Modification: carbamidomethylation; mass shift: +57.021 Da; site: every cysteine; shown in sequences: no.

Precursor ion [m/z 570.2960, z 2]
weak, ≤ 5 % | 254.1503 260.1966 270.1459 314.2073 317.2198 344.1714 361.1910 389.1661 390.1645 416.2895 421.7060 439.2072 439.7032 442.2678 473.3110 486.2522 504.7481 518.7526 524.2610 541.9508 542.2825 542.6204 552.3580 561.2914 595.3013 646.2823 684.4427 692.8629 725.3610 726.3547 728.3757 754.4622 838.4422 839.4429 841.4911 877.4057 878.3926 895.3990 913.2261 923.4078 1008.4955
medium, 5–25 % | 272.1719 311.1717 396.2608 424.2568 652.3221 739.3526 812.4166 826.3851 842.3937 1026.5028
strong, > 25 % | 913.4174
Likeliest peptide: ILSSSGAYWR, probability 99%
Modifications: none | Formula: C52H78N14O15 | Monoisotopic mass: 1138.5771 Da | Explained intensity: 61% | Bonds covered: 7 of 9 | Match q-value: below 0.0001 | Protein match: Threonine--tRNA ligase (thrS, Q1D6E3) | Protein's organism: Myxococcus xanthus | Measured neutral mass: 1138.577 Da | Residues whose order the peaks leave open: Y8-R10
Fragment ions: y3 = 524.2610 | y4 = 595.3013 | y5 = 652.3221 | y6 = 739.3526 | y7 = 826.3851 | y8 = 913.4174 | y9 = 1026.5028 | b3 = 314.2073 | y2-NH3 = 344.1714 | y8-H2O = 895.3990 | y9-H2O = 1008.4955 | y9-H2O^2+ = 504.7481 | precursor-H2O^2+ = 561.2914

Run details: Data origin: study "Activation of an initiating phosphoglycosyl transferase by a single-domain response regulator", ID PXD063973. The specimen is from Myxococcus xanthus DK 1622. Proteolysis was carried out with trypsin. The mass spectrometer used was Orbitrap Exploris 480, with HCD as the fragmentation method.